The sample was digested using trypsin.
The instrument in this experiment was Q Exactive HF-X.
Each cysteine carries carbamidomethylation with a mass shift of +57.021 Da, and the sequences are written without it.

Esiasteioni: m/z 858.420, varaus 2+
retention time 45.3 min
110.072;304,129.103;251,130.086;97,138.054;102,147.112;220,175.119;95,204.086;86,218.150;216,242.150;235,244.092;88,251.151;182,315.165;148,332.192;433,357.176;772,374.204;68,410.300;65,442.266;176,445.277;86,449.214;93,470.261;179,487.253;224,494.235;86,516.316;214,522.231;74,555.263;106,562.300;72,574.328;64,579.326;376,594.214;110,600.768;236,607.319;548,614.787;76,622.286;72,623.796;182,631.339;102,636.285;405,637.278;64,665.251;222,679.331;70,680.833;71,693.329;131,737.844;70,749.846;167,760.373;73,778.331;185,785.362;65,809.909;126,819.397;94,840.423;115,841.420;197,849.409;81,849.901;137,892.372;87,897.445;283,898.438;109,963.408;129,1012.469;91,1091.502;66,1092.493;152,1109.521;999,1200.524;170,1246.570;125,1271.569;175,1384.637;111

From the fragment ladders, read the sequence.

Charge 2+ and m/z 858.420 put the neutral mass of the precursor at 1714.825 Da.

y series, C-terminal residue first, counted from water plus a proton (19.018):
y1 147.112: +128.094 = K
y2 218.150: +71.038 = A
y3 332.192: +114.042 = N
y4 445.277: +113.085 = L/I
y5 516.316: +71.039 = A
y6 631.339: +115.023 = D
y7 760.373: +129.034 = E
y8 897.445: +137.072 = H
y9 1012.469: +115.024 = D
y10 1109.521: +97.052 = P
y11 1246.570: +137.049 = H
Remainder from the last y ion to MH+: 469.26 = residues not identified by this step

b ladder as read from the N-terminus, with a proton (1.007) as the base:
b2 242.150: +241.143 = a gap that may be L/I + Q (this step gives no order)
b3 357.176: +115.026 = D
b4 470.261: +113.085 = L/I
b5 607.319: +137.058 = H
b7 819.397: +212.078 = a gap that may be D + P (this step gives no order)
b 1200.524: +381.127 = residues not identified by this step
b 1271.569: +71.045 = A
b 1384.637: +113.068 = L/I
Remaining mass between the last b ion and MH+ - H2O: 313.19 = residues not identified by this step

Reading, N- to C-terminus: <gap 241.143>DLHPDHEDALNAK (unresolved stretches are given as masses). Each L may be isoleucine.

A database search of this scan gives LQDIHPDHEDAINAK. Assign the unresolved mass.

Gap 241.143 -> LQ (241.143)
Calculated mass 1714.827 Da; observed 1714.825 Da.

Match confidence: near certain
Assignments: y1 (147.11), y2 (218.15), y3 (332.19), y4 (445.28), y5 (516.32), y6 (631.34), y7 (760.37), y8 (897.45), y9 (1012.47), y10 (1109.52), y10^2+ (555.26), y11 (1246.57), y11^2+ (623.80), y13^2+ (737.84), b2 (242.15), b3 (357.18), b4 (470.26), b5 (607.32), b7 (819.40), b10 (1200.52), b10^2+ (600.77), b11 (1271.57), b11^2+ (636.29), b12 (1384.64), b13^2+ (749.85), b14^2+ (785.36), y1-H2O (129.10), y1-NH3 (130.09), y3-NH3 (315.17), y10-H2O (1091.50), y10-NH3 (1092.49), y11-H2O^2+ (614.79), a4 (442.27), a5 (579.33), prec-H2O^2+ (849.41), prec-NH3^2+ (849.90), internal QD (244.09), internal IH (251.15), internal QDIH (494.24), internal PDHED (594.21), internal PDHEDA (665.25), imm(H) (110.07)